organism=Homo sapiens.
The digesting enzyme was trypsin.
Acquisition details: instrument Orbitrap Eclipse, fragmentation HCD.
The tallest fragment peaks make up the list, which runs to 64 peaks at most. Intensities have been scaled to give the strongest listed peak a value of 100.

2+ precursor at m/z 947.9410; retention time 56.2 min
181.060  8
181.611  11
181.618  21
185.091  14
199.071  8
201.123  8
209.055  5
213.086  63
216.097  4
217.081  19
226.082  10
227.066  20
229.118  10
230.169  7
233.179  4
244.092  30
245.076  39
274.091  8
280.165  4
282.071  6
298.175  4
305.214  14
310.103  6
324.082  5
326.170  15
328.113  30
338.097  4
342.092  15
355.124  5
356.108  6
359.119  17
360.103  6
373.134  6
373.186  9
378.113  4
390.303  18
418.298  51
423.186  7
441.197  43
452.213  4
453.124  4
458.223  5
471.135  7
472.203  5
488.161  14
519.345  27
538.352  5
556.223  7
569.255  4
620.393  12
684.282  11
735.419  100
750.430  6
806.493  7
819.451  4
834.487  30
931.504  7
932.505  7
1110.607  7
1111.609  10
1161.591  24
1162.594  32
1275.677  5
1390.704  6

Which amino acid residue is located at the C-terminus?
D, that is, aspartate.

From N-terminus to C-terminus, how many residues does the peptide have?
Its length is 14 residues.

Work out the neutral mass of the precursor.
The expression (m/z − 1.00728) × 2 evaluates to 1893.867 Da.

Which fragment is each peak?
y3 +DED at 378.11, b1 +[TMTpro]-L at 418.30, b2 +T at 519.35, b3 +T at 620.39, b4 +D at 735.42, b5 +V at 834.49, b8 +DPD at 1161.59, y2-H2O at 245.08, y3-H2O at 360.10, y4-H2O at 488.16, b6-H2O at 931.50, a1 at 390.30, a5 at 806.49, internal-PDL at 326.17, internal-DPD at 328.11, internal-QDE-H2O at 355.12, internal-DQD at 359.12, internal-QDE at 373.13, internal-DPDL at 441.20, internal-DLDQ at 472.20, internal-PDLDQ at 569.26, internal-PDLDQD at 684.28, whole tag at 305.21, b6-H2O M+1 at 932.51, b8 M+1 at 1162.59

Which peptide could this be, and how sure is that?
[TMTpro]-LTTDVDPDLDQDED (99%)